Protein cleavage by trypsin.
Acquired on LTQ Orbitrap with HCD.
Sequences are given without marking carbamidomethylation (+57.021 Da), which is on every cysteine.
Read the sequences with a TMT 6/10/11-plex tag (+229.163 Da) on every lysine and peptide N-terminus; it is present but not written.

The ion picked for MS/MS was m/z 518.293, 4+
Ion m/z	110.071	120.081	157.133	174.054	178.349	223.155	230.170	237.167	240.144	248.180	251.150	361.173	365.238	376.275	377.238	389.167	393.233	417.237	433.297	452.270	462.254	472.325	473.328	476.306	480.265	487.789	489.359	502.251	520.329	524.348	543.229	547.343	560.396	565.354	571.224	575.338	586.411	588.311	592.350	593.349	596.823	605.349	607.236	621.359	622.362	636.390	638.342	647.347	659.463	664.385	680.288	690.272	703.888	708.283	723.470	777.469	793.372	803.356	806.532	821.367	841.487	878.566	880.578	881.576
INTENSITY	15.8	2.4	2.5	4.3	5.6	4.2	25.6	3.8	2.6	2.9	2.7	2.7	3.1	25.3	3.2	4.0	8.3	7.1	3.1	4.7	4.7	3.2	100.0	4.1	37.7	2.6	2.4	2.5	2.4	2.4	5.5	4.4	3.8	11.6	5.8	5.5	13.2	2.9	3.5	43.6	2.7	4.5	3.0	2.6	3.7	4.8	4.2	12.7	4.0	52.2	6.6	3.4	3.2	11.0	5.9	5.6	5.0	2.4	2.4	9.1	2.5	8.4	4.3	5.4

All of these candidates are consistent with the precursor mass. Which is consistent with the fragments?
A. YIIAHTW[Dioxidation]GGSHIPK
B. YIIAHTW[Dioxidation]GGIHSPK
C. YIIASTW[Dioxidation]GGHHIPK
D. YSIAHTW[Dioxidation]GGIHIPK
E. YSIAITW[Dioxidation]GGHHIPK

E (YSIAITW[Dioxidation]GGHHIPK). Match counts for b and y ions: 6 for A, 4 for B, 10 for C, 10 for D and 14 for E.

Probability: 0.90
Fragment assignments:
| m/z | ion |
|---|---|
| 473.328 | y2 |
| 664.385 | b4 |
| 593.349 | b3 |
| 480.265 | b2 |
| 230.170 | whole tag |
| 376.275 | y1 |
| 110.071 | imm(H) |
| 586.411 | y3 |
| 647.347 | y9(2+) |
| 565.354 | a3 |
| 393.233 | b1 |
| 723.470 | y4 |
| 777.469 | b5 |
| 575.338 | b3-H2O |
| 636.390 | a4 |
| 462.254 | b2-H2O |
| 452.270 | a2 |
| 638.342 | y9-H2O(2+) |
| 223.155 | int HI-CO |
| 389.167 | int GGHH |
| 237.167 | y2(2+) |
| 703.888 | y10(2+) |
| 365.238 | a1 |
| 588.311 | y8-NH3(2+) |
| 596.823 | y8(2+) |
| 251.150 | int HI |
| 487.789 | y7(2+) |